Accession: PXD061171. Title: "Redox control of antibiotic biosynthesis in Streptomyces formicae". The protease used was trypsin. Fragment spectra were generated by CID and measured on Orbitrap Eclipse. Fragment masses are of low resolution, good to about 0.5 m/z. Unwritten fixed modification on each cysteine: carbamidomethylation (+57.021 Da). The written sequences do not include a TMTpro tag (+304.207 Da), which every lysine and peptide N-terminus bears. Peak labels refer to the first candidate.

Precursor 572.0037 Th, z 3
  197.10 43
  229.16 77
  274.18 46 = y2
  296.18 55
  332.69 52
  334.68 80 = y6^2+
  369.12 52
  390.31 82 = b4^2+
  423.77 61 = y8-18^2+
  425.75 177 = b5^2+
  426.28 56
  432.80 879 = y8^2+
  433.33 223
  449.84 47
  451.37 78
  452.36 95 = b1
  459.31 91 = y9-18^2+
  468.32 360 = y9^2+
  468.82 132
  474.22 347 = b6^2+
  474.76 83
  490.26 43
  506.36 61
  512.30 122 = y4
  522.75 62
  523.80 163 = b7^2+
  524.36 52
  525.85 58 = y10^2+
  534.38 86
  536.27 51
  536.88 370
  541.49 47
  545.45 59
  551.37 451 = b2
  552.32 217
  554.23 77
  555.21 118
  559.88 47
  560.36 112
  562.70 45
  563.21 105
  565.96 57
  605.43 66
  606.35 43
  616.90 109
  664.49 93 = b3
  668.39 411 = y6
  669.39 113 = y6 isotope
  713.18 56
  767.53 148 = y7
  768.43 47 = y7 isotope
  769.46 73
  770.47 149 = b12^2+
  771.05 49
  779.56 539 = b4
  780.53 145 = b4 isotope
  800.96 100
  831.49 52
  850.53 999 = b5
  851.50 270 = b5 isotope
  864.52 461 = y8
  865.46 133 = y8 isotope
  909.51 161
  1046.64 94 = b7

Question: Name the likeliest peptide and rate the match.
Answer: FVLDAPVVGTHVR (very high, 99%)

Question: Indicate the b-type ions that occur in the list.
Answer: b1, b2, b3, b4, b5, b6, b7 and b12.

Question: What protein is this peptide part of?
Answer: Probable allantoicase (alc, A0A291QJ86), residues 324 to 336.

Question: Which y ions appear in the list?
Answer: y2, y4, y6, y7, y8, y9 and y10.